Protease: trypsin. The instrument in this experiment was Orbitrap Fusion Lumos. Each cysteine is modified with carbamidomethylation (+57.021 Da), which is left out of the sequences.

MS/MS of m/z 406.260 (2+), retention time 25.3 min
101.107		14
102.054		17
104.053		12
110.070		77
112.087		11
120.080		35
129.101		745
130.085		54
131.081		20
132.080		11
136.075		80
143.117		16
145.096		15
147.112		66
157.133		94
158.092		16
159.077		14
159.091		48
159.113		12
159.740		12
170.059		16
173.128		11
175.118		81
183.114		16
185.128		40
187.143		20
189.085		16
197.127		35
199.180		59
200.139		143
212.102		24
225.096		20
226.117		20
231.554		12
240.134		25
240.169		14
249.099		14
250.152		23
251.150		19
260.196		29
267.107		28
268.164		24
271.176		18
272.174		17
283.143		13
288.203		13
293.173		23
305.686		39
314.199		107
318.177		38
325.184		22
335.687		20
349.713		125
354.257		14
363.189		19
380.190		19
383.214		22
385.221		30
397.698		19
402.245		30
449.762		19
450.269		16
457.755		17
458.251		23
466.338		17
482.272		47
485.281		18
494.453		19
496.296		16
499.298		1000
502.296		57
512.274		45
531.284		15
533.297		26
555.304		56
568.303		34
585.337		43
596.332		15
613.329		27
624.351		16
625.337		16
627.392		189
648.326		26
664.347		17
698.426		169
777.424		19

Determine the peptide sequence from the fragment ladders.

In neutral form, the 2+ precursor at m/z 406.260 has a mass of 810.505 Da.

The y-ion series, read from the C-terminus, with a start of 19.018 (water plus a proton):
y1 175.118: +156.100 = R
y2 288.203: +113.085 = L/I
y3 402.245: +114.042 = N
y4 499.298: +97.053 = P
y5 627.392: +128.094 = K
y6 698.426: +71.034 = A
Subtract the last y ion from the whole peptide (MH+): 113.09 = L/I

The peptide assignment is LAKPNIR, for which the calculated mass is 810.508 Da. Caveat: nothing in these steps tells L from I.

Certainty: firm
Matched peaks: 101.107 immonium K, 112.087 immonium R-NH3, 157.133 a2, 158.092 y1-NH3, 175.118 y1, 185.128 b2, 197.127 b4-NH3 2+, 200.139 internal AK, 212.102 internal PN, 250.152 y4 2+, 271.176 y2-NH3, 288.203 y2, 305.686 y5-NH3 2+, 314.199 y5 2+, 325.184 internal PNI, 349.713 y6 2+, 385.221 y3-NH3, 402.245 y3, 482.272 y4-NH3, 499.298 y4, 627.392 y5, 698.426 y6